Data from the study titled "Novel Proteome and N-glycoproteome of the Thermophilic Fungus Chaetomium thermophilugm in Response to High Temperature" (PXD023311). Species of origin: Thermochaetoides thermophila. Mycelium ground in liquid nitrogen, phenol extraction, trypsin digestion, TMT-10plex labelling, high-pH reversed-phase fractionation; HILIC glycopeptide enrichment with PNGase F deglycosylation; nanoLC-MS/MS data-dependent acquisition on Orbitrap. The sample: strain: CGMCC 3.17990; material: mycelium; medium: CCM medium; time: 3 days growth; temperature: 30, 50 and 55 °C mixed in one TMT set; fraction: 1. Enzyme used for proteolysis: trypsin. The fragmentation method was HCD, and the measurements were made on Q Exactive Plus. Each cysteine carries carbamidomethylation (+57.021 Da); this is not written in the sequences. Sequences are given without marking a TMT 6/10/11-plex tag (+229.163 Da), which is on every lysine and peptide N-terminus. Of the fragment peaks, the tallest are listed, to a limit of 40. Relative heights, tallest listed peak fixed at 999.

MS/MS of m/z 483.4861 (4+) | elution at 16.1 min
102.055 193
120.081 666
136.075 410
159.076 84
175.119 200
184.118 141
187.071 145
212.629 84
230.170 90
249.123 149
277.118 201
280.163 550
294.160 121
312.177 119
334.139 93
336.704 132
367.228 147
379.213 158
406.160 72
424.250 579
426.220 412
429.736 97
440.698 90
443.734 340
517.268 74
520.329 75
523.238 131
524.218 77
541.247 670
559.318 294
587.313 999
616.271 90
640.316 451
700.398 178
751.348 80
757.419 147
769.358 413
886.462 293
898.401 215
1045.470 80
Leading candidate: HGYIGEFEEVDNHR
ID confidence: very high
Elemental formula: C82[13C]4H124N23[15N]O27
Error: -1.0 ppm
Bond coverage: 13 of 13
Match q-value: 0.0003
Taxon: Chaetomium thermophilum
Measured neutral mass: 1929.915 Da
Residues the ladder does not order: none
What each peak is:
  175.119 y1
  312.177 y2
  426.220 y3
  541.247 y4
  640.316 y5
  769.358 y6
  898.401 y7
  1045.470 y8
  523.238 y8 2+
  616.271 y10 2+
  367.228 b1
  184.118 b1 2+
  424.250 b2
  212.629 b2 2+
  587.313 b3
  294.160 b3 2+
  700.398 b4
  757.419 b5
  379.213 b5 2+
  886.462 b6
  443.734 b6 2+
  517.268 b7 2+
  524.218 y4-NH3
  751.348 y6-H2O
  440.698 y7-H2O 2+
  559.318 a3
  159.076 internal GE-CO
  187.071 internal GE
  249.123 internal EF-CO
  277.118 internal EF
  334.139 internal GEF
  406.160 internal EFE
  102.055 imm. E
  120.081 imm. F
  136.075 imm. Y
  230.170 cleaved tag